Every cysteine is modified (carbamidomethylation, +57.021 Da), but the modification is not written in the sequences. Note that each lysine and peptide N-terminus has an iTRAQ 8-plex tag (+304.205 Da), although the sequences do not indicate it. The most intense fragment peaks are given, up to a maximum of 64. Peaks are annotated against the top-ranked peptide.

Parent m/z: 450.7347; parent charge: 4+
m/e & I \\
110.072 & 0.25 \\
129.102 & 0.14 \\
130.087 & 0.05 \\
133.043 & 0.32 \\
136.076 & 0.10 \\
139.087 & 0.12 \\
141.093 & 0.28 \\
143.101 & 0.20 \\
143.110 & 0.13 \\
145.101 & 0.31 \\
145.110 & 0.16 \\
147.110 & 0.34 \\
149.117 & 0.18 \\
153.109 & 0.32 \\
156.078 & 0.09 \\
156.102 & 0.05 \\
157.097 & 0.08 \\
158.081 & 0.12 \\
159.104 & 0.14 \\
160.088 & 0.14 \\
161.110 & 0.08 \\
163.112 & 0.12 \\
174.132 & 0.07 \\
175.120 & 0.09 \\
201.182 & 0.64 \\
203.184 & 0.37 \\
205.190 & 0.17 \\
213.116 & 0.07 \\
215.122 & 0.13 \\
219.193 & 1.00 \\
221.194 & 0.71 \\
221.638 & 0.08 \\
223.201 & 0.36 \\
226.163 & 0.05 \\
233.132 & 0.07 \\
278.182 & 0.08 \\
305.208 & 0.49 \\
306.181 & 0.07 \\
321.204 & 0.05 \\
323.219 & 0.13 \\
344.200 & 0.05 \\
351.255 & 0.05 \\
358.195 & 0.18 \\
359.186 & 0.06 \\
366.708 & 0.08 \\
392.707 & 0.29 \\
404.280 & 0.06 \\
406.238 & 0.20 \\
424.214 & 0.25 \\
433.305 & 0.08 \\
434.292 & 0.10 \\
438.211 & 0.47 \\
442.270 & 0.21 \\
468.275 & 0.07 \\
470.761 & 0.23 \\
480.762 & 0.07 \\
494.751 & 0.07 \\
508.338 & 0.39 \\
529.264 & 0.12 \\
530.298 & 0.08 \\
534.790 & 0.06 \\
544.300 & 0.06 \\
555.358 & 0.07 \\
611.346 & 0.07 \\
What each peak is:
y1 2+	226.163
y2	508.338
b1	442.270
b1 2+	221.638
b2	555.358
b2 2+	278.182
b3 2+	358.195
b4 2+	438.211
b5 2+	494.751
y1-H2O	433.305
y1-NH3	434.292
b6-H2O 2+	529.264
imm H	110.072
imm C(cam)	133.043
Best candidate: HLCCLSGCGK
Est. probability: 0.99
Mods: only the fixed ones
Chemical formula: C60[13C]14H126N22[15N]2O21S3
Calculated monoisotopic mass: 1798.9102 Da
Error: -0.3 ppm
Explained intensity: 21%
Bond coverage: 7 of 9
From protein: Type IV crustin cruIV (CruIV, A0A7L9R3M6)
Location: 54-63

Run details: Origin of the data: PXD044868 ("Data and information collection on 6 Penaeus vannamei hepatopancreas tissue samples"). The sample was sourced from Penaeus vannamei. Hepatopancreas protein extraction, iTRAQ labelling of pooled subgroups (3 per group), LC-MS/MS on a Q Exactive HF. Sample details: material: hepatopancreas; treatment: white spot syndrome virus infection; time: 12 h post infection. Proteolysis was carried out with trypsin. The spectra were recorded on Q Exactive HF.